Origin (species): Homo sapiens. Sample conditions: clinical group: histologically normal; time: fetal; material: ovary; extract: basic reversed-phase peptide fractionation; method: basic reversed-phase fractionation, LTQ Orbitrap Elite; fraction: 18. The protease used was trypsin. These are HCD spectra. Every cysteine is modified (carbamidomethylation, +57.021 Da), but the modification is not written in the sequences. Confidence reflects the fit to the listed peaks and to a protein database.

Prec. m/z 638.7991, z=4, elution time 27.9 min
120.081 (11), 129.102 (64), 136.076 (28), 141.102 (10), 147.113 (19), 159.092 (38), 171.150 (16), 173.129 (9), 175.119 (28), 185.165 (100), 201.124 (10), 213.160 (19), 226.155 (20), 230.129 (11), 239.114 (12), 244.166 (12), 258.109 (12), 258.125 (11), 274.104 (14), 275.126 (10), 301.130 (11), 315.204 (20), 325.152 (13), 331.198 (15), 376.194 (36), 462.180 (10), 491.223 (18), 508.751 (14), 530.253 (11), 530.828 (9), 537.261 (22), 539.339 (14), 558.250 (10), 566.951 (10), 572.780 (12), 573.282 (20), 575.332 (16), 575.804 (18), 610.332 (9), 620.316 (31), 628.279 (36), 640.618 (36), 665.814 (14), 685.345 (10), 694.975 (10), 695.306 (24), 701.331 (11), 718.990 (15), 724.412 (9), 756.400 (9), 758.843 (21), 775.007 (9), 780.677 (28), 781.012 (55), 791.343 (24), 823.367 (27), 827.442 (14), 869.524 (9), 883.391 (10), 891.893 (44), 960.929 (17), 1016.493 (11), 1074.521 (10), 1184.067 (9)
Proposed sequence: VIWAYHHEDAGEAGPKYHDSNR, probability 99%
PTMs: none | Molecular formula: C113H158N34O35 | Error: +1.7 ppm | Bonds covered: 16 of 21 | Observed mass: 2551.167 Da | Residues the ladder does not order: V1-I2, W3-A4, G11-E12, P15-K16, S20-N21
Fragment assignments: {"y1": 175.12, "y3": 376.19, "y4": 491.22, "y5": 628.28, "y6": 791.34, "y8": 1016.49, "y8^2": 508.75, "y9^2": 537.26, "y10^2": 572.78, "y12^2": 665.81, "y13^2": 701.33, "y14^2": 758.84, "y15^2": 823.37, "y16^2": 891.89, "y17^3": 640.62, "y18^3": 694.98, "y20^3": 780.68, "b2": 213.16, "y16-NH3^2": 883.39, "a2": 185.17, "int(PK)": 226.16, "int(WA-CO)": 230.13, "int(AGE)": 258.11, "int(WA)": 258.13, "int(HH)": 275.13, "int(YH)": 301.13, "int(WAYH)": 558.25, "imm. Y": 136.08, "imm. W": 159.09, "y18^3 isotope": 695.31, "y20^3 isotope": 781.01}